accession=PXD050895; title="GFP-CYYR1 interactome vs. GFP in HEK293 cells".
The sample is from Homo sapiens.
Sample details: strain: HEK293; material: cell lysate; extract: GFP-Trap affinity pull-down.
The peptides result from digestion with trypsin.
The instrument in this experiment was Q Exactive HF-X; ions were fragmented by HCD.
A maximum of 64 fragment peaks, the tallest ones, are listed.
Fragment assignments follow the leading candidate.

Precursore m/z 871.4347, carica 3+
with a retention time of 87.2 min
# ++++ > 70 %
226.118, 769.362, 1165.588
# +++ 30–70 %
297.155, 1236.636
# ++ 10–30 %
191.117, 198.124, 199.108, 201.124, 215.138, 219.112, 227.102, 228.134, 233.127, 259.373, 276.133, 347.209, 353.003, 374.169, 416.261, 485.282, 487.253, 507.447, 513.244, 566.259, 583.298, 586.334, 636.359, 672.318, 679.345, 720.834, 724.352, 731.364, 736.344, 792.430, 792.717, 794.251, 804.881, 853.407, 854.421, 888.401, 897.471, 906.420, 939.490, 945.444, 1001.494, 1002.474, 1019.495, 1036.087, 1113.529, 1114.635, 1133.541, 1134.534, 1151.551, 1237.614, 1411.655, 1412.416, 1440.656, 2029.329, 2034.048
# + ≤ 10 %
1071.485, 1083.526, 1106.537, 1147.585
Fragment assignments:
- 199.108: b2
- 297.155: PQA internal
- 374.169: PEF internal
- 487.253: PEFI internal
- 566.259: y6
- 583.298: y11 2+
- 679.345: y7
- 731.364: y14 2+
- 736.344: b7
- 792.430: y8
- 906.420: b9-H2O
- 939.490: y9
- 1019.495: b10-H2O
- 1133.541: b11-H2O
- 1134.534: b11-NH3
- 1147.585: y11-H2O
- 1151.551: b11
- 1165.588: y11
- 1236.636: y12
Suggested sequence: TPSYSISSTLNPQAPEFILGCTASK (strong, 90%)
Elemental formula: C115H182N28O39S
Calculated monoisotopic mass: 2611.2840 Da
Backbone bonds with an ion: 9 of 24
Measured neutral mass: 2611.282 Da
Order not fixed by the main ion series: T1-P2, S3-S7, S8-N11, P12-Q13, P15-E16, G20-K25